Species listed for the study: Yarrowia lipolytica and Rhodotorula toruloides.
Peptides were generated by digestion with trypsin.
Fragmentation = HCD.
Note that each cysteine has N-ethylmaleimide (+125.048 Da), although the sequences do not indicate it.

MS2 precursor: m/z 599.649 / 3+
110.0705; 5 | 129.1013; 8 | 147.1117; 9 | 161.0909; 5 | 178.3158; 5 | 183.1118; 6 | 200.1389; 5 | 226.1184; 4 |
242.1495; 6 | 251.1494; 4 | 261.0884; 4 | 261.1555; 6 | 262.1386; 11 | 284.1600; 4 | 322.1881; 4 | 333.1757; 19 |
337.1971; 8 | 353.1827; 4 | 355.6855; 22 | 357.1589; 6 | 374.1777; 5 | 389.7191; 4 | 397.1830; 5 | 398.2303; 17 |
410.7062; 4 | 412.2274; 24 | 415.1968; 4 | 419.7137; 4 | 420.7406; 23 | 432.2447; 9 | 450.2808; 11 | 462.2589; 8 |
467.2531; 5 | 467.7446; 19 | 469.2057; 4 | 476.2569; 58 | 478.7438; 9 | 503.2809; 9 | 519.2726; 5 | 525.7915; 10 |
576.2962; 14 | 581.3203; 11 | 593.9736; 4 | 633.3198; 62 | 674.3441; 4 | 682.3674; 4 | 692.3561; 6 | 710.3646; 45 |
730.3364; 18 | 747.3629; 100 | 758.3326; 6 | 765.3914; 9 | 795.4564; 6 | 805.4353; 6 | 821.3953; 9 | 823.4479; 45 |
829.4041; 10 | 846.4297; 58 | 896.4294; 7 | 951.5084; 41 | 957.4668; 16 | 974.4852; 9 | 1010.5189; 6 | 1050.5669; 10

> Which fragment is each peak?
147.1117 = y1 +K, 262.1386 = y2 +D, 333.1757 = y3 +A, 432.2447 = y4 +V, 519.2726 = y5 +S, 576.2962 = y6 +G, 633.3198 = y7 +G, 747.3629 = y8 +N, 846.4297 = y9 +V, 974.4852 = y10 +Q, 200.1389 = b2 +KA, 337.1971 = b3 +H, 450.2808 = b4 +L, 581.3203 = b5 +M, 710.3646 = b6 +E, 355.6855 = b6^2, 823.4479 = b7 +I, 412.2274 = b7^2, 951.5084 = b8 +Q, 476.2569 = b8^2, 1050.5669 = b9 +V, 525.7915 = b9^2, 129.1013 = y1-H2O, 730.3364 = y8-NH3, 829.4041 = y9-NH3, 957.4668 = y10-NH3, 478.7438 = y10-H2O^2, 183.1118 = b2-NH3, 692.3561 = b6-H2O, 805.4353 = b7-H2O, 467.2531 = b8-H2O^2, 467.7446 = b8-NH3^2, 682.3674 = a6, 795.4564 = a7, 593.9736 = parent-NH3^3, 242.1495 = internal IQ, 251.1494 = internal HL, 261.0884 = internal ME, 322.1881 = internal AHL, 110.0705 = immonium H

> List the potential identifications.
KAHLMEIQVNGGSVADK
Assignment confidence: high